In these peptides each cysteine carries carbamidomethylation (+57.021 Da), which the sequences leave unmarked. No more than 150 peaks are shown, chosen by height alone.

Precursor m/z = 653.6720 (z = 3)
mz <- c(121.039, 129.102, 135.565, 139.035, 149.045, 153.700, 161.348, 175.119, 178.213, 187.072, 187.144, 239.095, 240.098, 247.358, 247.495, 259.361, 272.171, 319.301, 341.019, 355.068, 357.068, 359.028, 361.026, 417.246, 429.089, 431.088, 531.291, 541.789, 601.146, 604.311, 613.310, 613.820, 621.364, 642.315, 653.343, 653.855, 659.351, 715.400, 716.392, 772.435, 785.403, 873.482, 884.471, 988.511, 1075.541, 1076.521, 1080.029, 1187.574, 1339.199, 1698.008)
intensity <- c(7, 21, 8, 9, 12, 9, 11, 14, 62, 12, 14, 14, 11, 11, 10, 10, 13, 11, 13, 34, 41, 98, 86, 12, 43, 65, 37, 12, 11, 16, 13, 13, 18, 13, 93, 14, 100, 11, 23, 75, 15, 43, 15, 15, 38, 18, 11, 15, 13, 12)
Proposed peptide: ITEKPESVSN[Deamidated]TLQNLER
Conf.: 0.99
Not ruled out: n/a
Modifications: deamidation on N10
Formula: C82H139N23O32
Matched intensity: 31%
Cleavages seen: 9 of 16
Protein: Motile sperm domain-containing protein 2-like (LOC113508904, A0A7E5X5J5)
Position in protein: 391-407
Protein's organism: Trichoplusia ni
Precursor neutral mass: 1957.994 Da
Order taken from the database: I1-S7, L15-E16
Matched peaks:
y1: 175.119
y3: 417.246
y4: 531.291
y5: 659.351
y6: 772.435
y7: 873.482
y8: 988.511
y9: 1075.541
b7: 785.403
b8: 884.471
b11: 1187.574
y5-NH3: 642.315
a2: 187.144

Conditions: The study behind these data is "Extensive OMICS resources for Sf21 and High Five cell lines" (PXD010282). The study covers Spodoptera frugiperda and Trichoplusia ni. Sample conditions: strain: High Five; material: cells; extract: tryptic peptides, high pH reversed-phase prefractionated; method: MaxQuant Andromeda peak list, HCD FTMS. Proteins were digested with trypsin. The software merged each recognised isotope cluster into one peak at charge 1.